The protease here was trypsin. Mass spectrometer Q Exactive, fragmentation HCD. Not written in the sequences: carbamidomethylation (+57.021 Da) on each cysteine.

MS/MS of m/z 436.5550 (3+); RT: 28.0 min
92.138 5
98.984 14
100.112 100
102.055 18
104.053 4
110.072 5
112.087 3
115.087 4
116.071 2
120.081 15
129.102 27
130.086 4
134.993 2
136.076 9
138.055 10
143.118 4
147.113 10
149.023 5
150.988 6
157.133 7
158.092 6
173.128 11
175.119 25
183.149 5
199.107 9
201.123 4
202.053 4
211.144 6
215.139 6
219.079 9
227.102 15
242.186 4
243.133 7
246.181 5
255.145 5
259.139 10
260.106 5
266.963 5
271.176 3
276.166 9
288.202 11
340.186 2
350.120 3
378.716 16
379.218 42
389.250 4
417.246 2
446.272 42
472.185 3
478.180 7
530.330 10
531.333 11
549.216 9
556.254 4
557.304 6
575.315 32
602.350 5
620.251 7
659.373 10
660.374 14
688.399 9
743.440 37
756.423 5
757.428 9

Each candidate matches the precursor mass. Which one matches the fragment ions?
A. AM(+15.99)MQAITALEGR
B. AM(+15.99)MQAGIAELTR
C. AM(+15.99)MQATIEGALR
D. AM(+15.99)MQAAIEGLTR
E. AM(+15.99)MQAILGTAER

AM(+15.99)MQAAIEGLTR, choice D. Totals of matched b and y ions: 5 for A, 7 for B, 6 for C, 11 for D and 5 for E.

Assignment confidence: probable
Peaks accounted for:
102.055: imm E
104.053: imm M
112.087: imm R-17
158.092: y_1-17
175.119: y_1
219.079: b_2
259.139: y_2-17
276.166: y_2
350.120: b_3
389.250: y_3
446.272: y_4
478.180: b_4
549.216: b_5
556.254: b_6-64
557.304: y_5-18
575.315: y_5
620.251: b_6
688.399: y_6
Probably co-isolated: LPEIEIR, 2+, precursor 435.26. Ions: b_2 211.144, y_2 288.202, b_3 340.186, y_3 417.246, y_4 530.330, y_5 659.373, y_6 756.423